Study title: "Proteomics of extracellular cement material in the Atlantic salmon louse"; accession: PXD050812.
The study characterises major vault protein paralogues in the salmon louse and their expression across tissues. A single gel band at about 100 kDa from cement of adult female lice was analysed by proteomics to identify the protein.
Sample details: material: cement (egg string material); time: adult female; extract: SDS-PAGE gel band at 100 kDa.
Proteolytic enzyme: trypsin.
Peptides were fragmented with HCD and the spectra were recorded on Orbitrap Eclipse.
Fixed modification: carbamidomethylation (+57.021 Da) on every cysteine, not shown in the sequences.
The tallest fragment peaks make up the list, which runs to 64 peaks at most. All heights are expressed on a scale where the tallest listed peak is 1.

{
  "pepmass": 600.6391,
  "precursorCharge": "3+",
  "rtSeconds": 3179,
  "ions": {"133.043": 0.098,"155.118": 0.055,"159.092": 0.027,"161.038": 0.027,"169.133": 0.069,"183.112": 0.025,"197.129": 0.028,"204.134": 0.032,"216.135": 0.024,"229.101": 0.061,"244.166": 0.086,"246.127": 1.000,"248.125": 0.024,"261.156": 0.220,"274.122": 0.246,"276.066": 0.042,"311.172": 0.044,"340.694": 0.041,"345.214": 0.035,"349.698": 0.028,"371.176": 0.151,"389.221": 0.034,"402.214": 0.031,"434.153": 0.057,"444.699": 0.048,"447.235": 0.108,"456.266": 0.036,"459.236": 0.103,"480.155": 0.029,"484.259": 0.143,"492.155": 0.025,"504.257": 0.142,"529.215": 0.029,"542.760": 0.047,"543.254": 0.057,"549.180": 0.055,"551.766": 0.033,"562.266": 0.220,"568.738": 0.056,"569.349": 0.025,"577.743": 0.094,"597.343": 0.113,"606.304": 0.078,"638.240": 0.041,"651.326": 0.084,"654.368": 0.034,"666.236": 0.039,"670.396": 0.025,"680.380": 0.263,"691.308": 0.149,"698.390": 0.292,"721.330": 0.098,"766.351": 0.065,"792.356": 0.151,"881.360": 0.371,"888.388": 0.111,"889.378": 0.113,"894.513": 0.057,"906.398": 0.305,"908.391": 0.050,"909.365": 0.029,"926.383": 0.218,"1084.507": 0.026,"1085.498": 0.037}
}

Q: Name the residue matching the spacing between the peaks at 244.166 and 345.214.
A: The gap comes to 101.048. The residue that fits is threonine (T), residue mass 101.048.

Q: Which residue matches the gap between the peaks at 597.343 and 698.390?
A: A residue mass of 101.048, that of threonine (T), matches the observed gap of 101.047.

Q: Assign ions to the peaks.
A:
y2 244.166
y3 345.214
y5 562.266
y6 691.308
y7 792.356
y8 906.398
y10++ 551.766
b3 371.176
b4 484.259
b5 597.343
b6 698.390
b8 894.513
y8-H2O 888.388
y8-NH3 889.378
y8-H2O++ 444.699
y10-H2O 1084.507
y10-NH3 1085.498
y10-H2O++ 542.760
y10-NH3++ 543.254
b6-H2O 680.380
a1 133.043
a4 456.266
a5 569.349
a6 670.396
int PVN 311.172

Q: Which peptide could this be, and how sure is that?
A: CPLIITPVNTEGCTPK
Reliability: secure

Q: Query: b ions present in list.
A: b3, b4, b5, b6 and b8.

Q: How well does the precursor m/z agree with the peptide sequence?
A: Referenced to the computed m/z of 600.6392, the error is -0.2 ppm.

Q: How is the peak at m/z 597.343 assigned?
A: Ion: b5. m/z: 597.343. Corresponds to the first 5 residues (CPLII), charge 1+.